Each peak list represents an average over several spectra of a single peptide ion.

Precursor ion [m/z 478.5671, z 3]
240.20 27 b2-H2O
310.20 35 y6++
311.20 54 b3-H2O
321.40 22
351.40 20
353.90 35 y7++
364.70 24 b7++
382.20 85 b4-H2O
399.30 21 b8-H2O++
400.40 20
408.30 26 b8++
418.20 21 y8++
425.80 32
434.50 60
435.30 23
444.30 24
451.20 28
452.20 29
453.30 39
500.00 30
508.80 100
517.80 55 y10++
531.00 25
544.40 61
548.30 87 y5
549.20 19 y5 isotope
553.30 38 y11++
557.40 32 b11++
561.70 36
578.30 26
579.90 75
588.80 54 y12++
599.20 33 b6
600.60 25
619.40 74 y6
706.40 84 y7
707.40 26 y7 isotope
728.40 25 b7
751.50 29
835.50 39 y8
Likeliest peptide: EQAAAQESANLSSK
Confidence in the match: secure
Mods: none; Elemental formula: C57H96N18O25; Theoretical neutral mass: 1432.6794 Da; Explained intensity: 56%; Backbone bonds with an ion: 8 of 13; From protein: Alanine--tRNA ligase (alaS, P00957); Species: Escherichia coli

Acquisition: The sample material stems from Escherichia coli. Ion dissociation was performed by CID. Fragments were measured at unit resolution, so match them within 0.5 m/z.